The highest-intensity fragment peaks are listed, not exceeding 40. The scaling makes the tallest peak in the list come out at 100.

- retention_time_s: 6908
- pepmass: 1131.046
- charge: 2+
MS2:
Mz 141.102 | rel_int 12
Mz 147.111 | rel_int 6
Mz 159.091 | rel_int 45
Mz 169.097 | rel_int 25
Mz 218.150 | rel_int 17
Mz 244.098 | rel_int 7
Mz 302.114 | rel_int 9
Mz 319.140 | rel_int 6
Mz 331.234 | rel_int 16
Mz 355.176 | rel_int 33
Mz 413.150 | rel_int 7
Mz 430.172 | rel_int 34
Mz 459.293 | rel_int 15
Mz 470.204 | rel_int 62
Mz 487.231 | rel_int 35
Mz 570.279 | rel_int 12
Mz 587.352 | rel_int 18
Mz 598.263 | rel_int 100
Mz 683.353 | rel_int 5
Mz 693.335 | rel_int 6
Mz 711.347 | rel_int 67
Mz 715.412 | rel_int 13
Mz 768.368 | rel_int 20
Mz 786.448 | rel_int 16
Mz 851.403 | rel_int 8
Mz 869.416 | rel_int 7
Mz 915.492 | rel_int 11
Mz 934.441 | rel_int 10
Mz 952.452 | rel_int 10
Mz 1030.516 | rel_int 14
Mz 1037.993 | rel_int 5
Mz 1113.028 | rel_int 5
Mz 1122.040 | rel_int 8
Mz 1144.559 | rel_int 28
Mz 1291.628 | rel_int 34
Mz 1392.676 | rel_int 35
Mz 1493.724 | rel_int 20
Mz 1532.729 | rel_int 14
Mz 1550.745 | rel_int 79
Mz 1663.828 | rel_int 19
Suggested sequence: (+26)-AAWDQLGTTFNDEAQQQLAK [high]
Modified residues: an acetaldehyde adduct on the N-terminus
Precursor neutral mass: 2260.077 Da
Peak labels: 598.263 [b5] | 1550.745 [y14] | 711.347 [b6] | 470.204 [b4] | 159.091 [immonium W] | 1392.676 [y12] | 430.172 [internal WDQ] | 1291.628 [y11] | 355.176 [b3] | 1144.559 [y10] | 169.097 [b2] | 768.368 [b7] | 1493.724 [y13] | 1663.828 [y15] | 587.352 [y5] | 218.150 [y2] | 786.448 [y7] | 331.234 [y3] | 459.293 [y4] | 1532.729 [y14-H2O] | 1030.516 [y9] | 715.412 [y6] | 141.102 [a2] | 915.492 [y8] | 952.452 [b9-H2O] | 302.114 [internal WD] | 1122.040 [p-H2O++] | 851.403 [b8-H2O] | 869.416 [b8] | 147.111 [y1] | 693.335 [b6-H2O] | 1037.993 [y18-H2O++] | 683.353 [a6]

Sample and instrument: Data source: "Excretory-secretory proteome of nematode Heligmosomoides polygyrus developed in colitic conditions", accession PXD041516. The sample comes from Heligmosomoides polygyrus bakeri. Sample details: material: excretory-secretory products; time: L4 stage (6 days post infection). Protease used: trypsin. The data come from LTQ Orbitrap Elite.